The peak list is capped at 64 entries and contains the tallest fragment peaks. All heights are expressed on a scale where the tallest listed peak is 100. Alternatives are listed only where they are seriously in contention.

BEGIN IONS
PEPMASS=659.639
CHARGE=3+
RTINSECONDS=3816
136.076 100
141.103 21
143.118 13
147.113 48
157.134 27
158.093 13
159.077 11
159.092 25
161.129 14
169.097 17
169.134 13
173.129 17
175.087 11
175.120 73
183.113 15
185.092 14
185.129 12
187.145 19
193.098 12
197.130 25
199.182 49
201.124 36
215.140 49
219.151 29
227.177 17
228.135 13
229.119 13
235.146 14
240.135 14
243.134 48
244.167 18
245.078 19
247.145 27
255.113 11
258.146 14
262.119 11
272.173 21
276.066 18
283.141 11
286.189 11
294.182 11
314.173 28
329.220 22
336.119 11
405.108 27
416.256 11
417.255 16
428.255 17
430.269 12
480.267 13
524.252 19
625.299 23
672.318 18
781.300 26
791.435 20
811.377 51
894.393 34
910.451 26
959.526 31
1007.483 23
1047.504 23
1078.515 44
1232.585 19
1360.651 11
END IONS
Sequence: IC(cam)DEVQGQHVWTFSDR
Reliability: very strong
Close rivals: none
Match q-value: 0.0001 | Source protein: Formate dehydrogenase (fdhA_2, A0A2C9CJD0) | Taxon: Kuenenia stuttgartiensis | Residues whose order the peaks leave open: I1-V5, G7-Q8, F13-D15
Interpreted peaks:
158.093: y1-17
159.092: imm W
175.120: y1
405.108: C(cam)DE internal
524.252: y4
625.299: y5
672.318: y11-17^2+
811.377: y6
910.451: y7
1047.504: y8
1232.585: y10
1360.651: y11

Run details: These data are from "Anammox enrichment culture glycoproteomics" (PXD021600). Organisms in this study: Candidatus Kuenenia stuttgartensis and Candidatus Brocadia sapporoensis. Proteins were subjected to digestion with trypsin. MS instrument: Q Exactive | fragmentation: HCD.